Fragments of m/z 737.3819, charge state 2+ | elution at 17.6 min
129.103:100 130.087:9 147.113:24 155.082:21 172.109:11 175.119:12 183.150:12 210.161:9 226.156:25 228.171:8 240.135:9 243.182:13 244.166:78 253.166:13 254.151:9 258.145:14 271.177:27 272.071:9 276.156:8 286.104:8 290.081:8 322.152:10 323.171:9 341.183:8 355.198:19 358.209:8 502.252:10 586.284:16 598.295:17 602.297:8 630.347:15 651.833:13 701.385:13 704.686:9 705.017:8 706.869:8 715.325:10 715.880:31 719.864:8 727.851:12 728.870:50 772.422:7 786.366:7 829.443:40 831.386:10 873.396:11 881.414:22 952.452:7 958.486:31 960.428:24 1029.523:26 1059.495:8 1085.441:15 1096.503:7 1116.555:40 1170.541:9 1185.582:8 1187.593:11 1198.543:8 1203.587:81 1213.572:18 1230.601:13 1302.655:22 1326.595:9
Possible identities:
- [Carbamyl]-KVSSAEGAAKEEPK (very strong)
PTMs: carbamylation on the N-terminus | Calculated mass: 1472.7471 Da | Mass error: +1.5 ppm | Intensity explained: 67% | From protein: Non-histone chromosomal protein HMG-14 (HMGN1, P05114) | Order not fixed by the main ion series: none
Matched peaks: [(147.11, "y1"), (244.17, "y2"), (502.25, "y4"), (630.35, "y5"), (701.39, "y6"), (772.42, "y7"), (829.44, "y8"), (958.49, "y9"), (1029.52, "y10"), (1116.56, "y11"), (1203.59, "y12"), (602.30, "y12(2+)"), (1302.66, "y13"), (651.83, "y13(2+)"), (172.11, "b1"), (271.18, "b2"), (358.21, "b3"), (1230.60, "b12"), (129.10, "y1-H2O"), (130.09, "y1-NH3"), (226.16, "y2-H2O"), (355.20, "y3-H2O"), (1185.58, "y12-H2O"), (253.17, "b2-H2O"), (254.15, "b2-NH3"), (341.18, "b3-NH3"), (1213.57, "b12-NH3"), (243.18, "a2"), (728.87, "p-NH3(2+)"), (240.14, "KE-H2O internal"), (258.15, "KE internal")]

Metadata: The analysed material came from Homo sapiens. Sample details: clinical group: histologically normal; time: adult; material: natural killer cells; extract: basic reversed-phase peptide fractionation; method: basic reversed-phase fractionation, LTQ Orbitrap Elite; fraction: 05. The proteins were cleaved with trypsin. The technique used to fragment the peptides was HCD.